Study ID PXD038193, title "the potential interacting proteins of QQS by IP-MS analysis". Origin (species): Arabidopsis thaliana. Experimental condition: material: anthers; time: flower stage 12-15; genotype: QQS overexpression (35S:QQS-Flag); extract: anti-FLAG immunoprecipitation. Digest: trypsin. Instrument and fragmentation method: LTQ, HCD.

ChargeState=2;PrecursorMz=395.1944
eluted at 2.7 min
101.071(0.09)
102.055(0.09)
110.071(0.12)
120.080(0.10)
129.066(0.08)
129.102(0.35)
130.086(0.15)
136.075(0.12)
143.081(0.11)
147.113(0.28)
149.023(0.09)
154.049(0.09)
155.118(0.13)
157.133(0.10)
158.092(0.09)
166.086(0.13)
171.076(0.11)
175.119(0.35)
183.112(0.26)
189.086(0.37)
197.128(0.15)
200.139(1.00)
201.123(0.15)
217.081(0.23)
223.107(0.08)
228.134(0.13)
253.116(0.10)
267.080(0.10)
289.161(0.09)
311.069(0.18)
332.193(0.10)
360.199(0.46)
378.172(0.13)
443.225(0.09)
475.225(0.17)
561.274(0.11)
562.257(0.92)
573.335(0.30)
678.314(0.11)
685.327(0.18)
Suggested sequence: NLSDGQR
Probability: 95%
PTMs: none; Formula: C30H52N12O13; Mass error: -4.3 ppm; Matched intensity: 40%; Cleavages seen: 4 of 6; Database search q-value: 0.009; Protein: ABC transporter F family member 1 (ABCF1, Q9FJH6); Position in protein: 498-504; Species: Arabidopsis thaliana; Neutral mass: 788.374 Da
Peak identities:
175.119 y(1)
360.199 y(3)
475.225 y(4)
562.257 y(5)
228.134 b(2)
158.092 y(1)-NH3
200.139 a(2)
101.071 imm(Q)